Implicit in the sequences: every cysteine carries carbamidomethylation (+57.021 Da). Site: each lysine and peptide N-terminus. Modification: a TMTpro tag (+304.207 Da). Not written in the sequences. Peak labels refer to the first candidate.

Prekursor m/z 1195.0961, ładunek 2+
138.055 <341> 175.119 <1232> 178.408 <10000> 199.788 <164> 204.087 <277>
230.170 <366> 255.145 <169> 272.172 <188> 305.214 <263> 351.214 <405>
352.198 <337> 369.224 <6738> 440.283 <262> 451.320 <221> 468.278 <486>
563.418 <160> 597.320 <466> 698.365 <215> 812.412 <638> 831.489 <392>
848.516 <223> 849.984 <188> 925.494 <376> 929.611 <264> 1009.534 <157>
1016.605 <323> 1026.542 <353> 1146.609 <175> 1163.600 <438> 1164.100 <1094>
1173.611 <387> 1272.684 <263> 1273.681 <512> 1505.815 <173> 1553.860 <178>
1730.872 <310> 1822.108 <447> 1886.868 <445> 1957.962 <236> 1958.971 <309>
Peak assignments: 175.119 y1 +R, 272.172 y2 +P, 369.224 y3 +P, 468.278 b1 +Y, 597.320 b2 +E, 698.365 b3 +T, 812.412 b4 +N, 925.494 b5 +L, 1026.542 b6 +T, 1173.611 b7 +F, 1272.684 b8 +V, 255.145 y2-NH3, 351.214 y3-H2O, 352.198 y3-NH3, 440.283 a1, 305.214 intact tag
Best candidate: YETNLTFVGCVGM[+15.9949]LDPPR
Confidence in the match: confident
Not ruled out: none
Modified residues: oxidation on M13 | Chemical formula: C99[13C]7H166N24[15N]2O32S2 | Observed mass: 2388.178 Da

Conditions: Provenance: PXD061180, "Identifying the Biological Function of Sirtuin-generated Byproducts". The sample was obtained from Homo sapiens. Conditions of this sample: strain: HCT116; material: cell lysate; extract: soluble fraction after 48-58 °C heat gradient; multiplexed treatments: water control, O-acetyl-ADP-ribose, ADP-ribose, nicotinamide, NAD, AMP (1 mM each). Peptides were produced with trypsin as the protease. Acquisition details: instrument Orbitrap Fusion Lumos, fragmentation HCD.